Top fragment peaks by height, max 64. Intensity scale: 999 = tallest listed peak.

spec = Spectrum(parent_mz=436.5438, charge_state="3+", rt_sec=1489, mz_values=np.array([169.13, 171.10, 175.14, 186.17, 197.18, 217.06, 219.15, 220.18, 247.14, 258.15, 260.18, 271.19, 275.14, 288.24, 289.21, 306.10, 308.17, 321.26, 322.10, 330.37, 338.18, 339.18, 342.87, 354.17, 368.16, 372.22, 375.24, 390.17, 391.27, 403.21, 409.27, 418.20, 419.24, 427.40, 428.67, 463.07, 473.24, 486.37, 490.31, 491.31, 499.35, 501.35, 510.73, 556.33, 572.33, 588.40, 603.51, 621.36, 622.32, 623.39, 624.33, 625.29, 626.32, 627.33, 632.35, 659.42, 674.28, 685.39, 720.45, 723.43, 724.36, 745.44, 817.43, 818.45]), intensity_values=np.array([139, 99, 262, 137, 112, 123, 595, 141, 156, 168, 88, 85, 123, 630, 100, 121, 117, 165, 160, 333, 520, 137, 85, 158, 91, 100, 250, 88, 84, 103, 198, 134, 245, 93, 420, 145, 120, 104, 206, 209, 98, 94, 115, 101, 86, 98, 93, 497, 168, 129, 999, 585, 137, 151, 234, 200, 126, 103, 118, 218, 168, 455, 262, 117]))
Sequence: TDHHPVMSDLR (99%)
Mods: none
Precursor error: +0.6 ppm
Backbone bonds with an ion: 8 of 10
Measured neutral mass: 1306.610 Da
Order taken from the database: T1-D2, S8-D9
Fragment ions: 175.14 y1+; 217.06 b2+; 271.19 y2-NH3+; 288.24 y2+; 354.17 b3+; 409.27 y7++; 473.24 b4-H2O+ or y4-NH3+; 490.31 y4+; 491.31 b4+; 510.73 b9++; 621.36 y5+; 622.32 y5+ isotope; 720.45 y6+; 817.43 y7+

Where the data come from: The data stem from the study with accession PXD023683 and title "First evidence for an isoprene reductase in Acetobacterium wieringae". Sample details: organism: enrichment culture (Acetobacterium wieringae and Comamonas sp.); material: cells; medium: H2/bicarbonate minimal medium; treatment: isoprene; time: 10 days. Protease: trypsin. Peptides were fragmented with HCD and the spectra were recorded on Orbitrap Fusion Lumos. Fragment tolerance: 0.5 m/z.